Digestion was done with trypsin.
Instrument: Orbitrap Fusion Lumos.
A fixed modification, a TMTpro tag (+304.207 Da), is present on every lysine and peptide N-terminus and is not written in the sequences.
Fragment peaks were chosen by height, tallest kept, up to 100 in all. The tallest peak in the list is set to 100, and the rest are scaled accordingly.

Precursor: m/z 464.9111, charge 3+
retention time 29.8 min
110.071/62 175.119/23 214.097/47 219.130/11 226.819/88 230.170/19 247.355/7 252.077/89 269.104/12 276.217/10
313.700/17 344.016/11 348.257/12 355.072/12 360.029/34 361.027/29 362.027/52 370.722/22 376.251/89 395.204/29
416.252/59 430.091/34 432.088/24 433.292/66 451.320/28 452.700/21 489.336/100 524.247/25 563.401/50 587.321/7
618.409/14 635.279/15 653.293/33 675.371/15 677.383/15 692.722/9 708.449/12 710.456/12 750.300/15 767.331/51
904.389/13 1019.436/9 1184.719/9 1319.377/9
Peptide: AIHNEEGYR [0.99]
Modifications: only the fixed ones
Monoisotopic mass: 1391.7118 Da
Precursor error: -0.2 ppm
Share of listed intensity explained: 40%
Bond coverage: 7 of 8
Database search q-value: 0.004
Termini: one end was not made by the enzyme
Stretches of unproven order: G7-Y8
Fragment annotation:
489.34	b2
376.25	b1
110.07	Imm-H
767.33	y6
653.29	y5
395.20	y3
524.25	y4
175.12	y1
370.72	b4++
452.70	y7++
313.70	b3++
750.30	y6-NH3
635.28	y5-H2O
904.39	y7
348.26	a1